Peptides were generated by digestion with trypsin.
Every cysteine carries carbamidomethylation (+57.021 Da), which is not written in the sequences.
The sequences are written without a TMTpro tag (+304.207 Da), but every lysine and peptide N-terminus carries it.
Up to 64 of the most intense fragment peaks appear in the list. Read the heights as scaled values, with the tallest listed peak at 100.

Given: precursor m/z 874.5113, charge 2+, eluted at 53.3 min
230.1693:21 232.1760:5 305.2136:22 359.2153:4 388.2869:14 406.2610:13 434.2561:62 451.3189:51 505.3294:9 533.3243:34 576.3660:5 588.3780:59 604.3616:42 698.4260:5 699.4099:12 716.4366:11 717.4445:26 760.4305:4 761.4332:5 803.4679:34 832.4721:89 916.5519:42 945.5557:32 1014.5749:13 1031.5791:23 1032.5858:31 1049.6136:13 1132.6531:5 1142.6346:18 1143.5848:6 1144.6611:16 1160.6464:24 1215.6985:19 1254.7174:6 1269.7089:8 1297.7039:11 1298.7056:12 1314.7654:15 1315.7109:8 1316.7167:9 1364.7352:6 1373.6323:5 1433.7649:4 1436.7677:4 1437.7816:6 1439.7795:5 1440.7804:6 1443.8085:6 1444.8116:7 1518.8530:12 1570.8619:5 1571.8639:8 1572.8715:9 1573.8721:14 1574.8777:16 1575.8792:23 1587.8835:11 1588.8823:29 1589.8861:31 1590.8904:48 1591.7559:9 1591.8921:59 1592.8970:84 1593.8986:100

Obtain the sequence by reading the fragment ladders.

At charge 2+, a precursor m/z of 874.5113 gives a neutral mass of 1747.008 Da.

Starting from water plus a proton (19.018), the y series reads from the C-terminus:
y1 451.3189: +432.3011 = K(+304.21)
y2 588.3780: +137.0591 = H
y3 716.4366: +128.0586 = Q
y4 803.4679: +87.0313 = S
y5 916.5519: +113.0840 = L/I
y6 1031.5791: +115.0272 = D
y7 1144.6611: +113.0820 = L/I
y8 1215.6985: +71.0374 = A
y9 1314.7654: +99.0669 = V
Delta (MH+ - last y): 433.25 = E with the terminal +304.21

b series, N-terminal end first, starting from the mass of a proton (1.007):
b1 434.2561: +433.2488 = E with the terminal +304.21
b2 533.3243: +99.0682 = V
b3 604.3616: +71.0373 = A
b4 717.4445: +113.0829 = L/I
b5 832.4721: +115.0276 = D
b6 945.5557: +113.0836 = L/I
b7 1032.5858: +87.0301 = S
b8 1160.6464: +128.0606 = Q
b9 1297.7039: +137.0575 = H
What is left from the last b ion to MH+ less water: 432.30 = K(+304.21)

So the match is EVALDLSQHK, and its mass works out to 1747.013 Da. The mass differences alone cannot distinguish L from I.

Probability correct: 0.99
Matched peaks: cleaved tag 305.21 | a1 406.26 | b1 434.26 | y1 451.32 | a2 505.33 | b2 533.32 | a3 576.37 | y2 588.38 | b3 604.36 | y3-H2O 698.43 | y3-NH3 699.41 | y3 716.44 | b4 717.44 | y4 803.47 | b5 832.47 | y5 916.55 | b6 945.56 | b7-H2O 1014.57 | y6 1031.58 | b7 1032.59 | a8 1132.65 | b8-H2O 1142.63 | y7 1144.66 | b8 1160.65 | y8 1215.70 | a9 1269.71 | b9 1297.70 | b9 iso1 1298.71 | y9 1314.77